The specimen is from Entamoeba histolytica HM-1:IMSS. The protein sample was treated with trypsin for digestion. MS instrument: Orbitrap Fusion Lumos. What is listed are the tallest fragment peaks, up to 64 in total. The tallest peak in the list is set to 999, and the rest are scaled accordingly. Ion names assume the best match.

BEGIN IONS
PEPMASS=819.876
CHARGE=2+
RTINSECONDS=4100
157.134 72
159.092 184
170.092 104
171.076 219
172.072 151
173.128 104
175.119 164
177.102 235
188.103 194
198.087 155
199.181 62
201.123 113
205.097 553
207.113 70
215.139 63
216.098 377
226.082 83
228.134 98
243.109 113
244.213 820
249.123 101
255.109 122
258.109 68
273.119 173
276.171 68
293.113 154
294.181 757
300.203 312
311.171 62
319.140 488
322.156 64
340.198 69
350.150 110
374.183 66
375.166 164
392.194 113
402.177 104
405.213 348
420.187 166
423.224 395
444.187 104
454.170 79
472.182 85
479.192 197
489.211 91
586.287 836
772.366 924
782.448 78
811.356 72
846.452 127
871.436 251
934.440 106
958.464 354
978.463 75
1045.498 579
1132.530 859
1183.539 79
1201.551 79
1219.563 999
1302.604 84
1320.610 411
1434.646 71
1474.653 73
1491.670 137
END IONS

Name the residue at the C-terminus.
K = lysine.

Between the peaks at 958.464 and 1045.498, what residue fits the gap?
The spacing comes out at 87.034. That corresponds to serine (S), residue mass 87.032.

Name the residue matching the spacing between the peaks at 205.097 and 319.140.
The match is asparagine (N): gap 114.043, residue mass 114.043.

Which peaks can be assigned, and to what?
| m/z | ion |
|---|---|
| 294.181 | y2 +FK |
| 423.224 | y3 +E |
| 586.287 | y4 +Y |
| 772.366 | y5 +W |
| 871.436 | y6 +V |
| 958.464 | y7 +S |
| 1045.498 | y8 +S |
| 1132.530 | y9 +S |
| 1219.563 | y10 +S |
| 1320.610 | y11 +T |
| 1434.646 | y12 +N |
| 1491.670 | y13 +G |
| 205.097 | b2 +FG |
| 319.140 | b3 +N |
| 420.187 | b4 +T |
| 276.171 | y2-18 |
| 405.213 | y3-18 |
| 1201.551 | y10-18 |
| 1302.604 | y11-18 |
| 402.177 | b4-18 |
| 489.211 | b5-18 |
| 177.102 | a2 |
| 392.194 | a4 |
| 811.356 | precursor-17(2+) |
| 172.072 | internal GN |
| 188.103 | internal NT-28 |
| 198.087 | internal NT-18 |
| 216.098 | internal NT |
| 255.109 | internal GNT-18 |
| 273.119 | internal GNT |
| 293.113 | internal YE |
| 322.156 | internal WY-28 |
| 350.150 | internal WY |
| 479.192 | internal WYE |
| 159.092 | imm(W) |

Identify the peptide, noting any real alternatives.
FGNTSSSSVWYEFK
Estimated probability: 0.99
Other possibilities: none found

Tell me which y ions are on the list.
y2, y3, y4, y5, y6, y7, y8, y9, y10, y11, y12 and y13.

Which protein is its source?
3-ketoacyl-CoA synthase (EHI_111000, C4M5I2), residues 447 to 460.